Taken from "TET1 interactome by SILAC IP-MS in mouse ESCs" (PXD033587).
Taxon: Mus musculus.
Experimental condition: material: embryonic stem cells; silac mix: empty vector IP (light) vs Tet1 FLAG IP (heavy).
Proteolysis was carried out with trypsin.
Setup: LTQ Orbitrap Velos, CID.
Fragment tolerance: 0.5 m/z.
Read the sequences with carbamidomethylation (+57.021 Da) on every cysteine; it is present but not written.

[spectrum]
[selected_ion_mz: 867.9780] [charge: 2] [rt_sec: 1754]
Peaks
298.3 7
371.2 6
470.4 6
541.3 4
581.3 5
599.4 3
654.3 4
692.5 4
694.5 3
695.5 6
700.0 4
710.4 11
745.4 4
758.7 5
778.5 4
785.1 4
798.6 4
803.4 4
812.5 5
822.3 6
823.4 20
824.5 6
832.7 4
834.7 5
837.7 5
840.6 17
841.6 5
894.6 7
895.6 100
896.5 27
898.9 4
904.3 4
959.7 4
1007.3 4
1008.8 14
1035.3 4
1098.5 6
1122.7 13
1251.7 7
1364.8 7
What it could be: {"IQELENLPGSLAGDLR[+10.0083]": "99%"}
Chemical formula: C68[13C]6H125N17[15N]4O26
Theoretical neutral mass: 1733.9187 Da
Matched intensity: 73%
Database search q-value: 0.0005
Protein: SWI/SNF-related matrix-associated actin-dependent regulator of chromatin subfamily A member 4 (Smarca4, Q3TKT4)
Organism: Mus musculus
Residues the ladder does not order: I1-E3, G9-S10, G13-D14, L15-R16
Annotation:
y9: 895.6
y9 M+1: 896.5
b7-NH3: 823.4
b7: 840.6
y10: 1008.8
y11: 1122.7
b6-NH3: 710.4
y13: 1364.8
y12: 1251.7
y2: 298.3
b7-NH3 M+1: 824.5
y4: 470.4
b3: 371.2
a7: 812.5
b7 M+1: 841.6
y6: 654.3
y5: 541.3
y8: 798.6